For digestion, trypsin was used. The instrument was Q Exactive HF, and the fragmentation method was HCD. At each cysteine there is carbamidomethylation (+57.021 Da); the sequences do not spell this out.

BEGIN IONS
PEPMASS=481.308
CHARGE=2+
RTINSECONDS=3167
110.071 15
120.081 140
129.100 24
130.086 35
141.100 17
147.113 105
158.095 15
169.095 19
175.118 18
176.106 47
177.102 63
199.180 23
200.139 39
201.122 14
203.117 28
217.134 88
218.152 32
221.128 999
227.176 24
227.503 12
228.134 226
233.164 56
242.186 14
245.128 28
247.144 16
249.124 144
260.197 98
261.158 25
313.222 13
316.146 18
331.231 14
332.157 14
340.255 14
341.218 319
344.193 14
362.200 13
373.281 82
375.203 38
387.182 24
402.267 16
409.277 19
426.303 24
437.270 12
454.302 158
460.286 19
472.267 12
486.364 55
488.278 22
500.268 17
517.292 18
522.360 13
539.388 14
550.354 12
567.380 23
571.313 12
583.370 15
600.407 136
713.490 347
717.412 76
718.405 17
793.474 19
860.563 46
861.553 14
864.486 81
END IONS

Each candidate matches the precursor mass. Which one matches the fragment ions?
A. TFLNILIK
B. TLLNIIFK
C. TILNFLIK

TFLNILIK, labeled A.

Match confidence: 99%
Ion assignments: 147.113 y1; 260.197 y2; 373.281 y3; 486.364 y4; 600.407 y5; 713.490 y6; 860.563 y7; 249.124 b2; 130.086 y1-NH3; 242.186 y2-H2O; 344.193 b3-H2O; 221.128 a2; 199.180 internal IL-CO; 200.139 internal LN-CO; 227.176 internal IL; 228.134 internal LN; 233.164 internal FL-CO; 261.158 internal FL; 341.218 internal LNI; 375.203 internal FLN; 454.302 internal LNIL; 120.081 Imm-F